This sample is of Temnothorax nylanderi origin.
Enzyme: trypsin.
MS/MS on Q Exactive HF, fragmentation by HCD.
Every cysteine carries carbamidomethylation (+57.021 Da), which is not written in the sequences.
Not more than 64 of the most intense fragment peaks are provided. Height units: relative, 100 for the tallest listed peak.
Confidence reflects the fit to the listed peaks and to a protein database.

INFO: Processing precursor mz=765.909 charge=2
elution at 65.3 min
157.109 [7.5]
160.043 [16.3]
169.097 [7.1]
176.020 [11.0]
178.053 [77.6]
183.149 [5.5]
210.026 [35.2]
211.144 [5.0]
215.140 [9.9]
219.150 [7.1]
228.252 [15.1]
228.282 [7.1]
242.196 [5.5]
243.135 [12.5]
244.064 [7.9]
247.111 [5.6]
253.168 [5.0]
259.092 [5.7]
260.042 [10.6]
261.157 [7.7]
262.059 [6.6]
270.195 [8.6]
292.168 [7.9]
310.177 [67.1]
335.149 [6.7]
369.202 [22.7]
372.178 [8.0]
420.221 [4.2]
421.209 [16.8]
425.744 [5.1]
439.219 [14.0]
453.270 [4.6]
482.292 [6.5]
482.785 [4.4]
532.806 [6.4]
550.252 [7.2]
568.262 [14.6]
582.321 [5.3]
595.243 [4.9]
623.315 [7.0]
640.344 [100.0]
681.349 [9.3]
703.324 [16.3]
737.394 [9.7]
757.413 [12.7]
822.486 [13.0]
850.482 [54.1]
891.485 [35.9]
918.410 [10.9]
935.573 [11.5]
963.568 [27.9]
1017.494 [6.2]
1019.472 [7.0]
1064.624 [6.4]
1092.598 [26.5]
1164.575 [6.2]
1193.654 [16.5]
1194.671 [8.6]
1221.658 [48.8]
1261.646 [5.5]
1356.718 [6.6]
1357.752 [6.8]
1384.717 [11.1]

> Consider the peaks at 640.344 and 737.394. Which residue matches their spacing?
For a gap of 97.050, the match is proline (P), with residue mass 97.053.

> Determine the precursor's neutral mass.
Subtract 1.00728 from the m/z and multiply the result by 2: 1529.803 Da.

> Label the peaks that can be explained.
ion	m/z
y2 +YK	310.177
y3 +E	439.219
y4 +E	568.262
y5 +L	681.349
y7 +PI	891.485
y10 +ASD	1164.575
y11 +P	1261.646
b2 +RL	270.195
b6	640.344
b7 +P	737.394
b7^2	369.202
b8 +I	850.482
b8^2	425.744
b9 +L	963.568
b9^2	482.292
b10 +E	1092.598
b11 +E	1221.658
b12 +Y	1384.717
y2-H2O	292.168
y3-H2O	421.209
y4-H2O	550.252
y12-H2O	1356.718
b2-NH3	253.168
b6-NH3	623.315
a2	242.196
a8	822.486
a9	935.573
a11	1193.654
internal-PA	169.097
internal-LP-CO	183.149
internal-LP	211.144
internal-LE-CO	215.140
internal-LE	243.135
internal-EE	259.092
internal-LEE	372.178
internal-PILE	453.270

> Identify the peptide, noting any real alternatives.
#1 RLPASDPILEEYK | 0.90

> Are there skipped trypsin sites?
1; cleavage was missed after R1.